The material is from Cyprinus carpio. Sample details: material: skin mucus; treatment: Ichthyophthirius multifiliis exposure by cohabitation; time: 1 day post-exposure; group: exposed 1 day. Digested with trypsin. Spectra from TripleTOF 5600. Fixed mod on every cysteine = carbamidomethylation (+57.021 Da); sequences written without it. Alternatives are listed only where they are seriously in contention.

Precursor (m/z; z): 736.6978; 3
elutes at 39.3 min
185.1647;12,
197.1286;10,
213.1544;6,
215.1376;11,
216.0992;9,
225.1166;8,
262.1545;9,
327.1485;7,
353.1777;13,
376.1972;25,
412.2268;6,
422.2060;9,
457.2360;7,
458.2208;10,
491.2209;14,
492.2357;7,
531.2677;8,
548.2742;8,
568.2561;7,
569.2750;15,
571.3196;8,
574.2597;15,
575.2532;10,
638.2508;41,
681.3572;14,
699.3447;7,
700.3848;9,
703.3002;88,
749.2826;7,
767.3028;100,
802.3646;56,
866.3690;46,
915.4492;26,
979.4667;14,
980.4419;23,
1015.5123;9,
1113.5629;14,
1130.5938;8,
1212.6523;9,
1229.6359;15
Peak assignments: 262.1545 (y2) | 376.1972 (y3) | 491.2209 (y4) | 638.2508 (y5) | 767.3028 (y6) | 866.3690 (y7) | 979.4667 (y8) | 458.2208 (b4) | 1229.6359 (b11) | 574.2597 (y5-CH4SO) | 703.3002 (y6-CH4SO) | 749.2826 (y6-H2O) | 915.4492 (y8-CH4SO) | 353.1777 (b3-H2O) | 681.3572 (b6-H2O) | 1113.5629 (b10-NH3) | 215.1376 (a2) | 216.0992 (internal QS)
Candidate sequences:
1) ELQSQIKDTSVIVEM[+15.9949]DNSR: 90%
Chemical formula: C90H154N26O36S
Calculated monoisotopic mass: 2207.0740 Da
Precursor mass error: -1.1 ppm
Explained intensity: 66%
Bonds covered: 8 of 18
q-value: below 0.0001
Measured neutral mass: 2207.072 Da
Residues whose order the peaks leave open: E1-S4, Q5-V11, S18-R19